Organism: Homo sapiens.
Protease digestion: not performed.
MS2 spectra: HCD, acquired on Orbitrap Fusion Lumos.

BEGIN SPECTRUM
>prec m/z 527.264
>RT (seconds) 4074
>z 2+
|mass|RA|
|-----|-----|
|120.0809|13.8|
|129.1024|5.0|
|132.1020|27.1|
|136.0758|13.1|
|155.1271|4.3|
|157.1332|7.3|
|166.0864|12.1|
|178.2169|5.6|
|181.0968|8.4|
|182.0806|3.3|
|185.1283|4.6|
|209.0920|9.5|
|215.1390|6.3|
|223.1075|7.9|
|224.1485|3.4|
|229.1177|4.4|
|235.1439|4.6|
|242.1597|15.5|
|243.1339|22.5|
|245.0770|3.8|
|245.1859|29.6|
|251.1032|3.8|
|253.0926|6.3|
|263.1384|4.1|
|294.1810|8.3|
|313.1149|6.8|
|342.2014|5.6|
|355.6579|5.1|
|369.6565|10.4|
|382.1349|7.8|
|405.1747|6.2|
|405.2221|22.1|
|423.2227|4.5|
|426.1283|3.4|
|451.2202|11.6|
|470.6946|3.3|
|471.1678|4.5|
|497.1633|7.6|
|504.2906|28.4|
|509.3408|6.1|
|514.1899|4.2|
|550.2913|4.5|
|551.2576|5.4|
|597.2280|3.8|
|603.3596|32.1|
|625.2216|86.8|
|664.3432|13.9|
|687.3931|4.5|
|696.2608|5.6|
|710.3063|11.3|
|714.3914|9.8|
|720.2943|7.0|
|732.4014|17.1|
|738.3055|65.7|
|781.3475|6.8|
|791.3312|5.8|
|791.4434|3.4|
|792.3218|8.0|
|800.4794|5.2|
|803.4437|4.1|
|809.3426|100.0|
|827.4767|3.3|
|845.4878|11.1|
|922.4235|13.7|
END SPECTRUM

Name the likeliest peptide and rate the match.
DHEDQIALL [secure]

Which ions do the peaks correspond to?
132.1020 = y1 +L | 245.1859 = y2 +L | 253.0926 = b2 +DH | 382.1349 = b3 +E | 497.1633 = b4 +D | 625.2216 = b5 +Q | 313.1149 = b5++ | 738.3055 = b6 +I | 369.6565 = b6++ | 809.3426 = b7 +A | 405.1747 = b7++ | 922.4235 = b8 +L | 720.2943 = b6-H2O | 791.3312 = b7-H2O | 792.3218 = b7-NH3 | 597.2280 = a5 | 710.3063 = a6 | 781.3475 = a7 | 157.1332 = int(IA-CO) | 185.1283 = int(IA) | 245.0770 = int(ED)

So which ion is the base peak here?
The peak at m/z 809.3426 is the ion b7, which here means the first 7 residues (DHEDQIA), charge 1+.